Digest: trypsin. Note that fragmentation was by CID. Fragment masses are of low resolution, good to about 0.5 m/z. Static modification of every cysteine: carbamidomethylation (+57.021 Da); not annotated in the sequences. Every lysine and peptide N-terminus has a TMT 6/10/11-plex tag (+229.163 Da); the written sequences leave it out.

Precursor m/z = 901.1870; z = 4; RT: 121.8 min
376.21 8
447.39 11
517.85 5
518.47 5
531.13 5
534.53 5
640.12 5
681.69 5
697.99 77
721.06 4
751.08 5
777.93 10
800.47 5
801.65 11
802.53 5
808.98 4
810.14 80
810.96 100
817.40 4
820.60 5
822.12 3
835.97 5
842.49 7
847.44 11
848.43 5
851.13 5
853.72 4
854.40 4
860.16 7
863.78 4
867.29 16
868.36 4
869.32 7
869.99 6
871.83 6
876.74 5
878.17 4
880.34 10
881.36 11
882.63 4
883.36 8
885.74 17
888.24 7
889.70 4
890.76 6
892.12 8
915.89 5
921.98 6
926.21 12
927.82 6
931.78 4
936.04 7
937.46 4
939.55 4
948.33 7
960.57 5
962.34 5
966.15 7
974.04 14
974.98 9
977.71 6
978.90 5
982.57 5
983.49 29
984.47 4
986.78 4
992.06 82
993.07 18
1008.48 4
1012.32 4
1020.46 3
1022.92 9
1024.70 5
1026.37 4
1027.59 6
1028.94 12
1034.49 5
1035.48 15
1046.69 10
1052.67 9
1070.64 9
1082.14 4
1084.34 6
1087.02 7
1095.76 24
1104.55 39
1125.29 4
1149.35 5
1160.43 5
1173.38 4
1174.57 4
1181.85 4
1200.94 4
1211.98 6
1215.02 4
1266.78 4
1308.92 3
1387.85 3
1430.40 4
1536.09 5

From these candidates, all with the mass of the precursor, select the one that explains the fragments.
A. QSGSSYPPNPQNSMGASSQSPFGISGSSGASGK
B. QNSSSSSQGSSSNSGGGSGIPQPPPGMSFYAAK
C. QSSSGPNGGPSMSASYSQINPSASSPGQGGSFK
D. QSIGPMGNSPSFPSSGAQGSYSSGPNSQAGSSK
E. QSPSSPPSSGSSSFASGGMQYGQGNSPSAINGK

QNSSSSSQGSSSNSGGGSGIPQPPPGMSFYAAK, candidate B. Matched b and y ions by option: 5 for A, 16 for B, 3 for C, 6 for D and 6 for E.

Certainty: firm
Assigned peaks:
  376.21 y1
  447.39 y2
  518.47 y3
  1046.69 y7
  697.99 y11++
  867.29 y14++
  1024.70 y19++
  1125.29 y21++
  820.60 b6
  1035.48 b8
  1266.78 b11
  777.93 b14++
  992.06 b20++
  1104.55 b22++
  1095.76 b22-H2O++